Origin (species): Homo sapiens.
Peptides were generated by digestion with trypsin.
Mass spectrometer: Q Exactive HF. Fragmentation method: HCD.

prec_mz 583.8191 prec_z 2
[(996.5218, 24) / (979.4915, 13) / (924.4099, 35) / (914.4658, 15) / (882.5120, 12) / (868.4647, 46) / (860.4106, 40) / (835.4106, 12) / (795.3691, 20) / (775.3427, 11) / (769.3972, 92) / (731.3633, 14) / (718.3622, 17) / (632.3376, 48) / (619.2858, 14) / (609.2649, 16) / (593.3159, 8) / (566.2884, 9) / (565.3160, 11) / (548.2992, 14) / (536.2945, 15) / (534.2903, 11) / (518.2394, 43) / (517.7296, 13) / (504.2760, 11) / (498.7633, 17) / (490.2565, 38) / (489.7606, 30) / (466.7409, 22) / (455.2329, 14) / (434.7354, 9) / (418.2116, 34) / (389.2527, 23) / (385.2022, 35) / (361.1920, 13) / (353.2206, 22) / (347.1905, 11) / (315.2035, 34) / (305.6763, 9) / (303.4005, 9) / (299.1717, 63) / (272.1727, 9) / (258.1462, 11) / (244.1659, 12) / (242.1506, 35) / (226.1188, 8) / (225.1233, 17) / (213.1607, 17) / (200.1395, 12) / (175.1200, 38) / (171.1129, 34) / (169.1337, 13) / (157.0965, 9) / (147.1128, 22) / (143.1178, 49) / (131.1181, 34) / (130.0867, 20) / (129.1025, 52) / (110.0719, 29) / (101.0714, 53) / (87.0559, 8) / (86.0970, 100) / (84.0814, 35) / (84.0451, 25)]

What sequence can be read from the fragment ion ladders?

For precursor m/z 583.8191 and charge 2+: neutral mass 1165.624 Da.

The y series goes from the C-terminus, and its starting value is water plus a proton (19.018):
y1 175.1200: +156.1022 = R
y3 389.2527: +214.1327 = tentatively L/I + T, order unknown
y4 504.2760: +115.0233 = D
y5 632.3376: +128.0616 = Q
y6 769.3972: +137.0596 = H
y7 868.4647: +99.0675 = V
y8 996.5218: +128.0571 = Q
Whole peptide (MH+) minus the last y ion: 170.11 = tentatively A + V, or G + L/I, order unknown

b series read N-terminus first; origin at a proton (1.007):
b2 171.1129: +170.1056 = tentatively A + V, or G + L/I, order unknown
b3 299.1717: +128.0588 = Q

From these steps alone: [gap 170.1056]QVHQD[gap 214.1327]R.

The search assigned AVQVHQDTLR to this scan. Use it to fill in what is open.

AV accounts for the 170.1056 gap (calc. 170.106).
TL accounts for the 214.1327 gap (calc. 214.132).
Its calculated mass is 1165.620 Da, and the precursor gives 1165.624.

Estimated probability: 0.99
Identified fragments:
y1 175.1200
y3 389.2527
y4 504.2760
y5 632.3376
y6 769.3972
y6(2+) 385.2022
y7 868.4647
y7(2+) 434.7354
y8 996.5218
y8(2+) 498.7633
y9(2+) 548.2992
b2 171.1129
b3 299.1717
y8-NH3 979.4915
y8-H2O(2+) 489.7606
y8-NH3(2+) 490.2565
a2 143.1178
Q-NH3 immonium 84.0451
L/I immonium 86.0970
Q immonium 101.0714
H immonium 110.0719